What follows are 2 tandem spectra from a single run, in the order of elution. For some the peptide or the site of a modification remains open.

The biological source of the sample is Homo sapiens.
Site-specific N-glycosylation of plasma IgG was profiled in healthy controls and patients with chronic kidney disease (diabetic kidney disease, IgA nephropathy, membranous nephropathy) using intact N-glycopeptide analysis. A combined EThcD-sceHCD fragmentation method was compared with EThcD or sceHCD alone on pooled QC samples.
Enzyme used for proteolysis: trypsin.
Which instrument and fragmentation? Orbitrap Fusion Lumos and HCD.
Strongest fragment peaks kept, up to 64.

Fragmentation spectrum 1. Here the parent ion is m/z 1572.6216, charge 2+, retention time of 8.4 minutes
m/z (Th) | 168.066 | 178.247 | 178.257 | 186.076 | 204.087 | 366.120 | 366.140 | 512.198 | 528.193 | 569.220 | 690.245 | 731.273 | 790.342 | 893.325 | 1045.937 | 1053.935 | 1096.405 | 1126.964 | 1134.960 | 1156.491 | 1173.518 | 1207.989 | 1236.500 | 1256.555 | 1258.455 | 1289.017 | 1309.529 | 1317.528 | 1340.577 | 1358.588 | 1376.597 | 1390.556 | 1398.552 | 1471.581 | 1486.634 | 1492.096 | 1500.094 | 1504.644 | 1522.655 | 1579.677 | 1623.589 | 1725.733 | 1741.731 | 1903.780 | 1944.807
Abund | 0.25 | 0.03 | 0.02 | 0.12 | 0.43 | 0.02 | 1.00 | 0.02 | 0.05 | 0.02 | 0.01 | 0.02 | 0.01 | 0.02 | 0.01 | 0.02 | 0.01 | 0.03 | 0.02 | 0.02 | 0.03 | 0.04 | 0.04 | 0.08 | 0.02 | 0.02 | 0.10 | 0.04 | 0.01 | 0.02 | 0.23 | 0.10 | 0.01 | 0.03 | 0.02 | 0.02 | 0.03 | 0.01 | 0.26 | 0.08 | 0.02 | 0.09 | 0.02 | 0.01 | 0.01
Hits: no confident match

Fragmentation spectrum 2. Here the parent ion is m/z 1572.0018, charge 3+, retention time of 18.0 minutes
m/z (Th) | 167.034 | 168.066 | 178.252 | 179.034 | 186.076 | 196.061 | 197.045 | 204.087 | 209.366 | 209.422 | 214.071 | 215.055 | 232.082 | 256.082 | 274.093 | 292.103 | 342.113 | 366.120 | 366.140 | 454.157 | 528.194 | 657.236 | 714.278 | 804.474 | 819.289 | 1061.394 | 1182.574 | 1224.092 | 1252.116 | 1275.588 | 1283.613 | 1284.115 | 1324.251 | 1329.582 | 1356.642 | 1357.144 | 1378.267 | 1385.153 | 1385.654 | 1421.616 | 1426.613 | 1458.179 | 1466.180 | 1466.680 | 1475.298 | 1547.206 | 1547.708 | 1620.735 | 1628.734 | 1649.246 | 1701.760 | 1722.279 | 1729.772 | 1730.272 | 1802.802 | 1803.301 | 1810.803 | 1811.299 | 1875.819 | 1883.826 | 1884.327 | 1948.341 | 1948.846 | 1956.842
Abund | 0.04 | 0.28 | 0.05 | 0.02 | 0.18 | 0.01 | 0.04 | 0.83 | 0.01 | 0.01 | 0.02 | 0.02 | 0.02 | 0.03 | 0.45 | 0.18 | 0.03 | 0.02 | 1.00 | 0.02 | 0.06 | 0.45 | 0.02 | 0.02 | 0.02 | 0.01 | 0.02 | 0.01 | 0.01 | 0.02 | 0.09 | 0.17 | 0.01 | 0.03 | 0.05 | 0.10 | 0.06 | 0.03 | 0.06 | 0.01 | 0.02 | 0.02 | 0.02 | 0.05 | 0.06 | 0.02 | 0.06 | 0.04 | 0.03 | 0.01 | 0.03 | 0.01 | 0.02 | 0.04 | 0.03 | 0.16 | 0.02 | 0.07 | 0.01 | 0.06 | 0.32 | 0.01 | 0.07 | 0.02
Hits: unidentified